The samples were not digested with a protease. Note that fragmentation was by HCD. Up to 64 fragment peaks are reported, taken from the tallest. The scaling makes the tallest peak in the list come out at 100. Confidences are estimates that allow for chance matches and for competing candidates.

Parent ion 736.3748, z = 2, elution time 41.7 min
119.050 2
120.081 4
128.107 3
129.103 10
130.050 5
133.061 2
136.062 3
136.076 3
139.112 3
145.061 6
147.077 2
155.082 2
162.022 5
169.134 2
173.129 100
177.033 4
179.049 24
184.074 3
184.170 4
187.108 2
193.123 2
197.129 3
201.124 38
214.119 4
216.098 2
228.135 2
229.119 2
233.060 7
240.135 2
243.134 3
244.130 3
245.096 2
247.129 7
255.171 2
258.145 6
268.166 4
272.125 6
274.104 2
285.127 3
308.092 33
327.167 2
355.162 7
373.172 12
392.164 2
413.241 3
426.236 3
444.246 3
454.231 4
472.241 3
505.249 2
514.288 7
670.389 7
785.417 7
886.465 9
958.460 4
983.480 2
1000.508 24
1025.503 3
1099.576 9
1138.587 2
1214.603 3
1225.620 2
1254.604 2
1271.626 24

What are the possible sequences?
  TVGDVNTDRPGLLD [confident]

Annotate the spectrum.
247.129 [y2] | 514.288 [y5] | 670.389 [y6] | 785.417 [y7] | 886.465 [y8] | 1000.508 [y9] | 1099.576 [y10] | 1214.603 [y11] | 1271.626 [y12] | 201.124 [b2] | 258.145 [b3] | 373.172 [b4] | 472.241 [b5] | 958.460 [b9] | 1225.620 [b12] | 229.119 [y2-H2O] | 983.480 [y9-NH3] | 1254.604 [y12-NH3] | 240.135 [b3-H2O] | 355.162 [b4-H2O] | 454.231 [b5-H2O] | 173.129 [a2] | 444.246 [a5] | 155.082 [internal-PG] | 214.119 [internal-VN] | 216.098 [internal-NT] | 268.166 [internal-PGL] | 272.125 [internal-VGD]